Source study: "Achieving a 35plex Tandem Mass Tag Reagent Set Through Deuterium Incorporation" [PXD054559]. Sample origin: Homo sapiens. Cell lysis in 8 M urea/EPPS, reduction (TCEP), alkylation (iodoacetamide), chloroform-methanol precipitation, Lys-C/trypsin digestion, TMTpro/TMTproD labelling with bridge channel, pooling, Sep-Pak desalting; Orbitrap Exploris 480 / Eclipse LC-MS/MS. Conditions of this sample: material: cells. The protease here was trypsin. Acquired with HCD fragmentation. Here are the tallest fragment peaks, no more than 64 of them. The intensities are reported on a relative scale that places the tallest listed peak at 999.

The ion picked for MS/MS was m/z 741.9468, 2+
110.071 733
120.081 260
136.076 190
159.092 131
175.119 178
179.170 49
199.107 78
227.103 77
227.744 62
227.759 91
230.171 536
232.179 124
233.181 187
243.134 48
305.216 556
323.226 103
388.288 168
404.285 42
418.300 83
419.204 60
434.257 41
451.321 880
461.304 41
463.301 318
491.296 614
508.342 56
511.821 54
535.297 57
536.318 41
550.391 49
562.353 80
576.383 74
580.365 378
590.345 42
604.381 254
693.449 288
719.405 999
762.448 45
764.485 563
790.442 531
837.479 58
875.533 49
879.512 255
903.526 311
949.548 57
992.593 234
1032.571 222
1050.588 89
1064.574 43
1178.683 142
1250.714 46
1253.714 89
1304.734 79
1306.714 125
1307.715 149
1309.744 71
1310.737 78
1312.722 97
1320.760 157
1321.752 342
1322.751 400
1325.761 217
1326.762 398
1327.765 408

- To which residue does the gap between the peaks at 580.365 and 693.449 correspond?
  The match is leucine or isoleucine (L/I): gap 113.084, residue mass 113.084.

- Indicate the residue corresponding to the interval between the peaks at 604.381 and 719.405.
  The distance between the peaks is 115.024, which fits the residue mass of aspartate (D), 115.027.

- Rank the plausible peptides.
  [+304.2071]-WLDALEK[+304.2071]
How sure: 99%

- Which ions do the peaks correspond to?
  451.321	y1
580.365	y2
693.449	y3
764.485	y4
879.512	y5
992.593	y6
491.296	b1
604.381	b2
719.405	b3
790.442	b4
903.526	b5
1032.571	b6
562.353	y2-18
463.301	a1
576.383	a2
762.448	a4
875.533	a5
243.134	int LE
159.092	imm(W)
305.216	whole tag

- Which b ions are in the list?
  b1, b2, b3, b4, b5 and b6.

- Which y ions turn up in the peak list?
  y1, y2, y3, y4, y5 and y6.